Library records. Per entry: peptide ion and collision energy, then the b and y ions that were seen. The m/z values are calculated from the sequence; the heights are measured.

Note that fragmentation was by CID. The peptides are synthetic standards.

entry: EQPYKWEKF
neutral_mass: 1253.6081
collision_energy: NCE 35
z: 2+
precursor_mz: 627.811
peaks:
(258.11,208) "b2"
(294.18,83) "y2"
(416.70,291) "b6++"
(499.26,458) "y7++"
(545.27,208) "b8++"
(563.29,125) "y8++"
(609.30,208) "y4"
(737.40,83) "y5"
(832.40,250) "b6"
(961.44,83) "b7"
(997.51,999) "y7"

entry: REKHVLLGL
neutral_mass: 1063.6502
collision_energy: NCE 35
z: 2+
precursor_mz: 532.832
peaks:
(189.12,20) "y2"
(286.15,40) "b2"
(302.21,50) "y3"
(326.21,20) "y6++"
(382.23,240) "b6++"
(414.25,90) "b3"
(415.29,50) "y4"
(438.77,999) "b7++"
(467.29,370) "b8++"
(514.36,100) "y5"
(551.30,40) "b4"
(650.37,140) "b5"
(651.42,90) "y6"
(763.46,190) "b6"
(779.51,10) "y7"
(876.54,10) "b7"

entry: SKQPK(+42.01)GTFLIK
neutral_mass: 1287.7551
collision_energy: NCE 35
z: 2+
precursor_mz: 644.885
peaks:
(216.13,100) "b2"
(260.20,20) "y2"
(344.19,220) "b3"
(373.28,10) "y3"
(385.21,20) "b7++"
(424.77,20) "y7++"
(473.29,30) "y8++"
(515.29,10) "b9++"
(520.35,20) "y4"
(537.32,80) "y9++"
(571.83,20) "b10++"
(601.37,20) "y10++"
(611.35,20) "b5"
(621.40,10) "y5"
(678.42,90) "y6"
(769.42,10) "b7"
(848.52,20) "y7"
(916.49,20) "b8"
(945.58,999) "y8"
(1029.57,30) "b9"
(1073.64,150) "y9"
(1142.66,70) "b10"

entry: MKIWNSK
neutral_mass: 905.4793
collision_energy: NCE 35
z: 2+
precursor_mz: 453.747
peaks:
(234.14,20) "y2"
(260.14,200) "b2"
(348.19,40) "y3"
(373.23,150) "b3"
(388.23,140) "y6++"
(534.27,320) "y4"
(559.31,30) "b4"
(647.35,999) "y5"
(760.38,20) "b6"
(775.45,100) "y6"

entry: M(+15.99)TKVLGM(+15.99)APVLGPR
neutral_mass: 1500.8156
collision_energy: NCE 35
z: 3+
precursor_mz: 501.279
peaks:
(175.12,10) "y1"
(221.64,20) "y4++"
(249.09,20) "b2"
(272.17,40) "y2"
(319.70,949) "y6++"
(329.19,430) "y3"
(355.22,170) "y7++"
(397.20,310) "b7++"
(428.74,40) "y8++"
(432.72,749) "b8++"
(442.28,440) "y4"
(457.25,70) "y9++"
(476.25,30) "b4"
(481.25,90) "b9++"
(513.79,20) "y10++"
(530.78,340) "b10++"
(541.35,120) "y5"
(563.33,20) "y11++"
(587.32,410) "b11++"
(589.34,50) "b5"
(615.83,60) "b12++"
(627.37,70) "y12++"
(638.40,999) "y6"
(646.36,40) "b6"
(677.90,30) "y13++"
(709.44,160) "y7"
(793.39,90) "b7"
(864.43,370) "b8"